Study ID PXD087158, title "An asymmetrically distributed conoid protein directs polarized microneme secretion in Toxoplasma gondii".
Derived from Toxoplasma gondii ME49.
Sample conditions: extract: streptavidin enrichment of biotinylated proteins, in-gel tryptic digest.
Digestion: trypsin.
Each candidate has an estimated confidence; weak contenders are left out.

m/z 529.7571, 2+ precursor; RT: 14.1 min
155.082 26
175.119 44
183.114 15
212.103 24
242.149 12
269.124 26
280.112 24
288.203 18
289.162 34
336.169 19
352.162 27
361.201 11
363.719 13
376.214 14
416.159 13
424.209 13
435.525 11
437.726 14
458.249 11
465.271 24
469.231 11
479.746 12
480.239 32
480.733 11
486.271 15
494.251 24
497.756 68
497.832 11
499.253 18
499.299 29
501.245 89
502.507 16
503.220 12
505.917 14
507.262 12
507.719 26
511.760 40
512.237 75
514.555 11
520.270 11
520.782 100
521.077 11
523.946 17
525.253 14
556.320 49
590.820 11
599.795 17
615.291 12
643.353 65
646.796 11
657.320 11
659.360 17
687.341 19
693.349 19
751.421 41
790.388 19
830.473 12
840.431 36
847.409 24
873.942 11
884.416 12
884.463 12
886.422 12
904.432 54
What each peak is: y11^2 at 501.245 | p-CH4SO^2 at 497.756 | y7 at 643.353 | y10 at 904.432 | y6 at 556.320 | y1 at 175.119 | y10-CH4SO at 840.431 | y3 at 289.162 | y5 at 499.299 | b5-CH4SO at 352.162 | b4 at 269.124 | b2 at 155.082 | b3 at 212.103 | y9 at 847.409 | y8 at 790.388 | y9^2 at 424.209 | b5 at 416.159 | y10-H2O at 886.422
Plausible peptides: {"GPGGM(+15.99)SGPLGGR": "firm"}
Modified residues: oxidation on M5
Molecular formula: C42H71N15O15S
Share of listed intensity explained: 42%
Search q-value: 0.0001
From protein: Helicase associated domain (Ha2) protein (TGME49_318440, A0A125YMN8)
Residues: 1451-1462
Protein's organism: Toxoplasma gondii
Neutral mass: 1057.500 Da
Order taken from the database: P8-L9